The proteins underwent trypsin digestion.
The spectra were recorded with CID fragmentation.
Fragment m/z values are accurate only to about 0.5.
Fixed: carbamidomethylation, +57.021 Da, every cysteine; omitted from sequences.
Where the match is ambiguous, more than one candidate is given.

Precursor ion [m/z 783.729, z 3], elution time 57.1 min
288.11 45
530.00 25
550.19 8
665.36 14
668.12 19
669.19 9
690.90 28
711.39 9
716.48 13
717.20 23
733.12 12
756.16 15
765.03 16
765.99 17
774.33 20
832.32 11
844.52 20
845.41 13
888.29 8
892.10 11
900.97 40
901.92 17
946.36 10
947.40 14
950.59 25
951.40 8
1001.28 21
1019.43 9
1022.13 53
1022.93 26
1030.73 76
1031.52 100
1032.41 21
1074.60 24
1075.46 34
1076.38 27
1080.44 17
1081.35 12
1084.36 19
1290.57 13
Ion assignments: {"y2 +LR": 288.11, "y7": 888.29, "y9++ +GI": 530.00, "y14++": 844.52, "y15++ +I": 900.97, "y16++ +V": 950.59, "y18++ +FT": 1074.60, "b9": 1019.43, "b11 +RD": 1290.57, "b18++": 1030.73, "y15-H2O++": 892.10, "b18-H2O++": 1022.13, "y11++ or b12-H2O++": 665.36}
Candidate peptides:
1. EAFTVIDQN(+0.98)RDGIIDKEDLR picked at isotope +1, 85%
Modifications: deamidation on N9
Chemical formula: C100H162N28O37
Matched intensity: 40%
Bonds covered: 8 of 19
Measured neutral mass: 2348.165 Da (M+1 peak)